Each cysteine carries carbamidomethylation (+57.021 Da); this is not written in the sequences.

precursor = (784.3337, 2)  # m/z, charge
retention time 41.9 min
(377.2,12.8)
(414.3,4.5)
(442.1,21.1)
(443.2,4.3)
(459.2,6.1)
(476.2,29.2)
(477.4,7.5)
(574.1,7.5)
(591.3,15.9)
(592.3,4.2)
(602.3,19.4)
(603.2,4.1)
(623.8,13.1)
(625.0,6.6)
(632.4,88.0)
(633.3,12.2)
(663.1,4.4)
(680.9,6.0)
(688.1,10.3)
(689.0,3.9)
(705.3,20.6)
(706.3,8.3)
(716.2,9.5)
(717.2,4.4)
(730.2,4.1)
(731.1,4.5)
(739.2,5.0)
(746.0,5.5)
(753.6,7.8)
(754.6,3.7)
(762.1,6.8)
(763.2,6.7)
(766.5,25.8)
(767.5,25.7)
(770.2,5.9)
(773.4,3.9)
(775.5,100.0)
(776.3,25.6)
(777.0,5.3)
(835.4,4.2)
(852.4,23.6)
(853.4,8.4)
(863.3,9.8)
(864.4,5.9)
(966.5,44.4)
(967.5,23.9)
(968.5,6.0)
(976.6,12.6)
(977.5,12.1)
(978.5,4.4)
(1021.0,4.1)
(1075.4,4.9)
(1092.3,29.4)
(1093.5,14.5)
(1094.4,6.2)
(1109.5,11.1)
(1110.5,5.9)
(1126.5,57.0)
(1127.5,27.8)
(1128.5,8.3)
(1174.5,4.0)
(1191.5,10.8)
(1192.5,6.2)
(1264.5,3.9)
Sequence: [Formyl]-FEHCNFNDVTTR (probable, 85%)
PTMs: formylation on the N-terminus; Molecular formula: C66H94N20O23S; Precursor error: +0.5 ppm; Share of listed intensity explained: 72%; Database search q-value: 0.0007; Protein match: CD59 glycoprotein (CD59, P13987); Location: 67-78; Organism: Homo sapiens; Residues the ladder does not order: F1-E2, T10-R12
What each peak is:
377.2	y3
414.3	a3
442.1	b3
443.2	b3 isotope
459.2	y4-NH3
476.2	y4
477.4	y4 isotope
591.3	y5
592.3	y5 isotope
602.3	b4
603.2	b4 isotope
632.4	y10++
705.3	y6
706.3	y6 isotope
716.2	b5
717.2	b5 isotope
775.5	prec-H2O++
852.4	y7
853.4	y7 isotope
863.3	b6
864.4	b6 isotope
966.5	y8
967.5	y8 isotope
1075.4	b8-NH3
1092.3	b8
1093.5	b8 isotope
1109.5	y9-NH3
1110.5	y9-NH3 isotope
1126.5	y9
1127.5	y9 isotope
1174.5	b9-NH3
1191.5	b9
1192.5	b9 isotope
1264.5	a10

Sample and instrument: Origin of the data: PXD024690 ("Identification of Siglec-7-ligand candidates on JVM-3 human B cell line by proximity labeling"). Derived from Homo sapiens. Conditions of this sample: strain: JVM-3; material: cells; treatment: Siglec-7-Fc bait; extract: streptavidin pull-down of proximity-biotinylated proteins. Digest: trypsin. For these measurements the instrument was LTQ Orbitrap Elite and fragmentation was done by CID. Expect fragment mass errors of up to 0.5 m/z.